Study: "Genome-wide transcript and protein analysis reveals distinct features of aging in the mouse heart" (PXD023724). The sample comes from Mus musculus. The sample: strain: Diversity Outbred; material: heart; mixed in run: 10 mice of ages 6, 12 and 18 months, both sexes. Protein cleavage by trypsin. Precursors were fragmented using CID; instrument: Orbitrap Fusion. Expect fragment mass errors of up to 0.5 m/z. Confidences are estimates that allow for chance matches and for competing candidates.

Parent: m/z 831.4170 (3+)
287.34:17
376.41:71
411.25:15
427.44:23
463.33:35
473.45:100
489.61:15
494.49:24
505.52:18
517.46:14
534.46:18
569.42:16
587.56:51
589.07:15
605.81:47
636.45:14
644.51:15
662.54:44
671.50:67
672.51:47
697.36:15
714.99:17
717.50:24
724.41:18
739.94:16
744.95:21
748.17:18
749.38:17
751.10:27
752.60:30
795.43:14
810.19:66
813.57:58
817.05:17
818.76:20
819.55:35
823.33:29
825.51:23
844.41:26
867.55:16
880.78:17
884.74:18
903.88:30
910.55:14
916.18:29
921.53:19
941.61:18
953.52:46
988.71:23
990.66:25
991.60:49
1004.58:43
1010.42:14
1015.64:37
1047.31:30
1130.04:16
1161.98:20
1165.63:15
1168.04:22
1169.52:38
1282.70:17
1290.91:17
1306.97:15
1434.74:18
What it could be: {"[TMT6plex]-GITWGEDTLM[Oxidation]EYLENPK[TMT6plex] with a sodium ion in place of a proton (+21.982 Da) (unlocalised)": "90%"}
Assigned peaks: y1 = 376.41, y2 = 473.45, y3 = 587.56, y8 = 1290.91, y13^2 = 903.88, y15^2 = 1047.31, b1 = 287.34, b7 = 988.71, b11^2 = 739.94, b14^2 = 953.52, b15^2 = 1010.42, y3-H2O = 569.42